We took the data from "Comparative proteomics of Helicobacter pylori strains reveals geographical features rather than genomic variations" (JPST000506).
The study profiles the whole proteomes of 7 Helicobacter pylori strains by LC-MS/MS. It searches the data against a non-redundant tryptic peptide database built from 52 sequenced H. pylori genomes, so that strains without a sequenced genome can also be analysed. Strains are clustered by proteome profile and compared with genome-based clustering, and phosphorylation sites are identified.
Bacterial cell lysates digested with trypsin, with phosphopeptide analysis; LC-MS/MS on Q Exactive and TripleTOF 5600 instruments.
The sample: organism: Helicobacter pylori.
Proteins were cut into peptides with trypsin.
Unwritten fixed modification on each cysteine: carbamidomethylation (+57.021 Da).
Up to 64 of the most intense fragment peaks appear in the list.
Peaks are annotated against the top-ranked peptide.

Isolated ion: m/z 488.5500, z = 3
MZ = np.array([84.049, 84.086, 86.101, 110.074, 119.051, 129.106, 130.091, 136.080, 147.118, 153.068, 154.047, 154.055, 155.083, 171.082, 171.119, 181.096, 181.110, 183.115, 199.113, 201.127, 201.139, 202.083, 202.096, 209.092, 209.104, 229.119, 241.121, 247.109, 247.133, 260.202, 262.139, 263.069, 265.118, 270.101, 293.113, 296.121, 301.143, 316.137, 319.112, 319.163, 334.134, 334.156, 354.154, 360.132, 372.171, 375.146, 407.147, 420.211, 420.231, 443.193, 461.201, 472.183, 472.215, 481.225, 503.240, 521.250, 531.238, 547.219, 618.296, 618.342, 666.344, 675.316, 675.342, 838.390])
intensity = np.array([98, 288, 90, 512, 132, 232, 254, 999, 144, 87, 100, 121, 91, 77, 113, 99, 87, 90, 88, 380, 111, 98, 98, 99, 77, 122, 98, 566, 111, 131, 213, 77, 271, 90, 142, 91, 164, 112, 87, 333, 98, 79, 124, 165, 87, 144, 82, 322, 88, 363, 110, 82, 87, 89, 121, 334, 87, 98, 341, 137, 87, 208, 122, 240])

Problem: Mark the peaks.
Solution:
262.14,y2
319.16,y3
420.21,y4
521.25,y5
675.34,y7
838.39,y8
293.11,b2
202.10,y4-NH3++
503.24,y5-H2O
301.14,y6-NH3++
461.20,b4-H2O
265.12,a2

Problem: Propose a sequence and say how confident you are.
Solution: EYVSM[Oxidation]YGPTTGDK
Reliability: near certain

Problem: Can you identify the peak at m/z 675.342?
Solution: That's y7 at m/z 675.342, in other words the last 7 residues (GPTTGDK), charge 1+.